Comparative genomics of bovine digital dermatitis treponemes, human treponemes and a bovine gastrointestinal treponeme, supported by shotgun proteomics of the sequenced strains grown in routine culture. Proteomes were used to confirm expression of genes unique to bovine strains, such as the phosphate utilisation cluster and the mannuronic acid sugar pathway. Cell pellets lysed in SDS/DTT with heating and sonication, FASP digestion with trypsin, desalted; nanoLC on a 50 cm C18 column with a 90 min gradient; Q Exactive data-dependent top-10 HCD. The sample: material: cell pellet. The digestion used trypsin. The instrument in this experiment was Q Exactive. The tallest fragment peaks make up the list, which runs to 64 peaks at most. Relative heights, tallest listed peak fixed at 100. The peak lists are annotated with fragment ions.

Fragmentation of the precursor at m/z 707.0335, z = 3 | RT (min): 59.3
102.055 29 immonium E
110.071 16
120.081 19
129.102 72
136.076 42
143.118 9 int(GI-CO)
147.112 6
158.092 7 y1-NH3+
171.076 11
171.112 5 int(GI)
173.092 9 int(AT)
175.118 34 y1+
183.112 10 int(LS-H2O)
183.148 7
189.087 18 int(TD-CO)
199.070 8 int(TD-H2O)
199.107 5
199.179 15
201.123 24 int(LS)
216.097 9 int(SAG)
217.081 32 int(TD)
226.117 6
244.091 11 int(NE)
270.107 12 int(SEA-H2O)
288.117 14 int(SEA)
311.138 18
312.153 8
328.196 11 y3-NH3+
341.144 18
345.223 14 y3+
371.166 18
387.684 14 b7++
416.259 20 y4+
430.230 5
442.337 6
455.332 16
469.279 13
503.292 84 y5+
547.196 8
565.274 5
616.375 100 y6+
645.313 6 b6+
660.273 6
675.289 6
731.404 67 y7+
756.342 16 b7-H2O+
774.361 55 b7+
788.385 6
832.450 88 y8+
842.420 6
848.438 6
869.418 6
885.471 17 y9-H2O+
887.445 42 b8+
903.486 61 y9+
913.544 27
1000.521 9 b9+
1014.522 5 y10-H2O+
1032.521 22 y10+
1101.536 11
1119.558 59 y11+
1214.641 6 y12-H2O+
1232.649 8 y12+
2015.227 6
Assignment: VKTDSNEILSEATDISAGIR
Reliability: high
Lower-ranked matches: none found
Modified residues: none
Formula: C88H151N25O35
Calculated mass: 2118.0804 Da
Bonds covered: 13 of 19
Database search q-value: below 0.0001
Observed mass: 2118.079 Da
Order not fixed by the main ion series: V1-N6, G18-I19